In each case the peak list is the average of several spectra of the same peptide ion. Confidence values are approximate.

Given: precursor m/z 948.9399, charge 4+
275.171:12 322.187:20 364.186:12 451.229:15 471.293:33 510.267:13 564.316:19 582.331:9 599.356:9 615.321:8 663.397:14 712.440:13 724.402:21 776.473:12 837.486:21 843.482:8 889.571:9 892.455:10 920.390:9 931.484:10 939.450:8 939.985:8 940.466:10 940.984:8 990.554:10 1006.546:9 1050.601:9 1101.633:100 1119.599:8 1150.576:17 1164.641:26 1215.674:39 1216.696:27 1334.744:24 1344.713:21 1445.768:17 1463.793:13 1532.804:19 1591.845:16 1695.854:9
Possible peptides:
1. YSMPVPM(ox)M(ox)N(deam)IINGGEHADNNVDIQEFMIQPVGAK: doubtful
2. YSM(ox)PVPMM(ox)N(deam)IINGGEHADNNVDIQEFMIQPVGAK: doubtful
3. YSM(ox)PVPM(ox)MN(deam)IINGGEHADNNVDIQEFMIQPVGAK: doubtful
The doubt is over which residue is modified.
Interpreted peaks (best match):
275.171:12(y3) 322.187:20(?) 364.186:12(?) 451.229:15(?) 471.293:33(y5) 510.267:13(?) 564.316:19(?) 582.331:9(y6-NH3) 599.356:9(y6) 615.321:8(y11-H2O 2+) 663.397:14(?) 712.440:13(y7) 724.402:21(?) 776.473:12(?) 837.486:21(?) 843.482:8(y8) 889.571:9(?) 892.455:10(?) 920.390:9(?) 931.484:10(?) 939.450:8(?) 939.985:8(?) 940.466:10(?) 940.984:8(?) 990.554:10(y9) 1006.546:9(?) 1050.601:9(?) 1101.633:100(?) 1119.599:8(y10) 1150.576:17(?) 1164.641:26(?) 1215.674:39(?) 1216.696:27(?) 1334.744:24(?) 1344.713:21(?) 1445.768:17(?) 1463.793:13(?) 1532.804:19(?) 1591.845:16(?) 1695.854:9(?)

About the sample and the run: Origin (species): Escherichia coli. Fragmented using HCD.